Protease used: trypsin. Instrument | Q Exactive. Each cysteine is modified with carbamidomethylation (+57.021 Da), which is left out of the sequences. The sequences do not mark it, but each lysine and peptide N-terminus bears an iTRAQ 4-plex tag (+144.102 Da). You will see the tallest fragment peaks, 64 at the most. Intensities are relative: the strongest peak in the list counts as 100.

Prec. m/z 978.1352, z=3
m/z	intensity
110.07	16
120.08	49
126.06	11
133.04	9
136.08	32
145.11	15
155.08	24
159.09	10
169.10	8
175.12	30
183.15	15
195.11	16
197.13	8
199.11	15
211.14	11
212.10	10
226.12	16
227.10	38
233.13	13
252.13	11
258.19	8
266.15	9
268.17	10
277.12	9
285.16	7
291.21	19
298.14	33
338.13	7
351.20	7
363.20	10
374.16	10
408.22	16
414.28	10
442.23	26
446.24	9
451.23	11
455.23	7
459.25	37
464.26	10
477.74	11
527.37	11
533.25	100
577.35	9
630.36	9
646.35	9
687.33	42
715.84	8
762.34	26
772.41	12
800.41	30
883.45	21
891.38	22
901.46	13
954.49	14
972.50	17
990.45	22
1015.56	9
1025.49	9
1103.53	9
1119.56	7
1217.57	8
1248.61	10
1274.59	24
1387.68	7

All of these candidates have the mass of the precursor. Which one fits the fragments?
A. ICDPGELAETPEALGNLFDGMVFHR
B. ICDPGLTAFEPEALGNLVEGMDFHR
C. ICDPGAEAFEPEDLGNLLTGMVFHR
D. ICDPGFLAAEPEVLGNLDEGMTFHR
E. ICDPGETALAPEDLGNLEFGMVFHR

ICDPGLTAFEPEALGNLVEGMDFHR, candidate B. How many b and y ions does each candidate match? 5 for A, 17 for B, 5 for C, 5 for D and 5 for E.

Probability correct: 0.99
Annotation:
110.07  imm(H)
120.08  imm(F)
133.04  imm(C(cam))
145.11  tag ion
155.08  int. PG
175.12  y1
199.11  int. EP-CO
227.10  int. EP
258.19  b1
268.17  int. PGL
277.12  int. FE
285.16  int. LGN
298.14  int. PEA
459.25  y3
533.25  b3
687.33  b5
762.34  y6
772.41  a6
800.41  b6
883.45  b7-H2O
891.38  y7
901.46  b7
954.49  b8-H2O
972.50  b8
990.45  y8
1103.53  y9
1119.56  b9
1217.57  y10
1248.61  b10
1274.59  y11
1387.68  y12